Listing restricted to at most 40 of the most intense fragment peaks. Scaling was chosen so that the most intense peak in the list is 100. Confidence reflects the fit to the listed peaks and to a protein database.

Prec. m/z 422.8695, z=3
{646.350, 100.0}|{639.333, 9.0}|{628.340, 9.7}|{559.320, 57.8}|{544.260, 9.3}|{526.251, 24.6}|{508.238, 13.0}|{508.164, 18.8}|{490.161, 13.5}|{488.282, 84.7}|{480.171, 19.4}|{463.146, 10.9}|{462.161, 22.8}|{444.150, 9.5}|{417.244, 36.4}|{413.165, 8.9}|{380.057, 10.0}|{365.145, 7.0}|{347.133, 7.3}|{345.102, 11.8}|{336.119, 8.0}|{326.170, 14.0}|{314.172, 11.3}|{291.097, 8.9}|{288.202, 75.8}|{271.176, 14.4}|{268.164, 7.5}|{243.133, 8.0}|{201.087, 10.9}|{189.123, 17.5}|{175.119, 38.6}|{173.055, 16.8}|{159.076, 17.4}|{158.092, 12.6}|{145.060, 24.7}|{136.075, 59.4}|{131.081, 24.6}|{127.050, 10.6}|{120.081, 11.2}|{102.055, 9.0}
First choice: DGN[Deamidated]GYISAAELR
Estimated confidence: confident
Mods: deamidation on N3 | Elemental formula: C53H83N15O21 | Monoisotopic mass: 1265.5888 Da | Error: -1.7 ppm | Matched intensity: 77% | Bonds covered: 9 of 11 | Residues the ladder does not order: D1-G2, N3-G4
Peak annotations: 175.119 is y1 | 288.202 is y2 | 417.244 is y3 | 488.282 is y4 | 559.320 is y5 | 646.350 is y6 | 173.055 is b2 | 345.102 is b4 | 508.164 is b5 | 158.092 is y1-NH3 | 271.176 is y2-NH3 | 628.340 is y6-H2O | 490.161 is b5-H2O | 145.060 is a2 | 480.171 is a5 | 131.081 is int(SA-CO) | 159.076 is int(SA) | 201.087 is int(AE) | 243.133 is int(EL) | 314.172 is int(AEL) | 336.119 is int(N[Deamidated]GY) | 102.055 is imm(E) | 136.075 is imm(Y)

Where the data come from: The sample analysed here came from Homo sapiens. Sample conditions: material: colorectal tissue, microdissected cells (FFPE); clinical group: normal mucosa. Proteolysis: trypsin. Fragmentation used: HCD.